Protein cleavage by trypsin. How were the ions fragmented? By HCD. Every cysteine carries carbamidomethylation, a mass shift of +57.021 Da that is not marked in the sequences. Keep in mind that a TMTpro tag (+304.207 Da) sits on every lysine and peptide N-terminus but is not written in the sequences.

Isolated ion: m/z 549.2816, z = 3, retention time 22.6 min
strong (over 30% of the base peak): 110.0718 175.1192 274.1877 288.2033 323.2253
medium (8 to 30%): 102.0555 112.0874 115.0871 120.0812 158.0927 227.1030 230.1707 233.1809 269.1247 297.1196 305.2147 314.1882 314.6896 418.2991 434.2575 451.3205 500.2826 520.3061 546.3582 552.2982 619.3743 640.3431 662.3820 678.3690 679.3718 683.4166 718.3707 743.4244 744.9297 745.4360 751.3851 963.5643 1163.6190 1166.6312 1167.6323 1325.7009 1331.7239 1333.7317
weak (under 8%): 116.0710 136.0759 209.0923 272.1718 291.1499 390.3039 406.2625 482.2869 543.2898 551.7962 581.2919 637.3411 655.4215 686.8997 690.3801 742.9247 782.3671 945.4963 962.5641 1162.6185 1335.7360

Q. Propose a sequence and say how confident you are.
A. EM[+15.9949]SNINHPDIR, high, 99%

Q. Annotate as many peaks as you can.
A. 175.1192: y1, 288.2033: y2, 500.2826: y4, 637.3411: y5, 751.3851: y6, 434.2575: b1, 581.2919: b2, 782.3671: b4, 158.0927: y1-17, 718.3707: b4-64, 945.4963: b6-64, 406.2625: a1, 102.0555: imm. E, 110.0718: imm. H, 112.0874: imm. R-17, 305.2147: whole tag

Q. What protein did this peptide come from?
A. Protein MON2 homolog (MON2, Q7Z3U7, Homo sapiens), residues 871 to 881.

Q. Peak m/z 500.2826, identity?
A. The ion y4 accounts for m/z 500.2826: the last 4 residues (PDIR), charge 1+.